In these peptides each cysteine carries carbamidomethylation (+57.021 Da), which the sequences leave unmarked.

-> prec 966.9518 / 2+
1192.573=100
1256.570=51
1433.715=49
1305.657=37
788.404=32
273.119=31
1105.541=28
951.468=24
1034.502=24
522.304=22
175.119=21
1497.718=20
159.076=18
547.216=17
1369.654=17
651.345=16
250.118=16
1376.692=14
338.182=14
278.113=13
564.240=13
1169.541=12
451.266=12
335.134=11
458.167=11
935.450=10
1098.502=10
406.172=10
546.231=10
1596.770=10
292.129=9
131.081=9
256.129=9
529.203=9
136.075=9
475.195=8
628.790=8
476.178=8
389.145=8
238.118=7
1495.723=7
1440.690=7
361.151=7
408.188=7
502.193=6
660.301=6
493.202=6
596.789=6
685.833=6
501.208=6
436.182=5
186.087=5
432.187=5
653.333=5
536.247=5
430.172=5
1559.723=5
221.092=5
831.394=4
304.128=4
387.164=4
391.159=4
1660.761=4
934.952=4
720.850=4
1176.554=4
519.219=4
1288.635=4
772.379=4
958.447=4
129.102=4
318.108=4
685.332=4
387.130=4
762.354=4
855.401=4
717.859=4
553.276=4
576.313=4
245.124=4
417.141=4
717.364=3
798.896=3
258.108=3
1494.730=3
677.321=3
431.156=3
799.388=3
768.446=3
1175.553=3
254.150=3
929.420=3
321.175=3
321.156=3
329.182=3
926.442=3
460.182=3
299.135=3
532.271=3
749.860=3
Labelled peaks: a2 131.081; imm(Y) 136.075; b2 159.076; y1 175.119; internal-AN 186.087; internal-YG 221.092; a3 245.124; internal-NY-CO 250.118; b3 273.119; internal-NY 278.113; internal-YGA 292.129; y2-NH3 321.156; internal-GAIS 329.182; internal-NYG 335.134; y2 338.182; internal-ANYG 406.172; a4 408.188; internal-YHE 430.172; b4 436.182; y3 451.266; b5-H2O 475.195; b5-NH3 476.178; b5 493.202; internal-YHEA 501.208; y4 522.304; a6 536.247; b6-H2O 546.231; b6-NH3 547.216; b6 564.240; y10-CH4SO^2+ 596.789; y10^2+ 628.790; y5 651.345; y11-CH4SO^2+ 653.333; b7-NH3 660.301; b7 677.321; y11^2+ 685.332; y11^2+ isotope 685.833; y12^2+ 720.850; y6 788.404; prec-CH4SO^2+ 934.952; y7 951.468; y8-CH4SO 1034.502; y8 1098.502; y9-CH4SO 1105.541; y9 1169.541; y10-CH4SO 1192.573; y10 1256.570; y11-CH4SO 1305.657; y11 1369.654; y12-CH4SO 1376.692; y13-CH4SO 1433.715; y12 1440.690; y13 1497.718; y14-CH4SO 1596.770
Proposed peptide: SANYGAISAM(+15.99)YHEALYR, probability 0.99
Modified residues: oxidation on M10
Chemical formula: C85H125N23O27S
Error: +2.8 ppm
Explained intensity: 79%
Bond coverage: 15 of 16

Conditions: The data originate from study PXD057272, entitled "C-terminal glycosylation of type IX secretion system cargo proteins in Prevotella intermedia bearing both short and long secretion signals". Source species: Prevotella intermedia ATCC 25611 = DSM 20706. Sample conditions: strain: ATCC 25611; medium: brain-heart infusion and tryptic soy broth with hemin, vitamin K and cysteine; time: 24 h growth. The proteins had been digested by trypsin. The instrument was Orbitrap Fusion Lumos.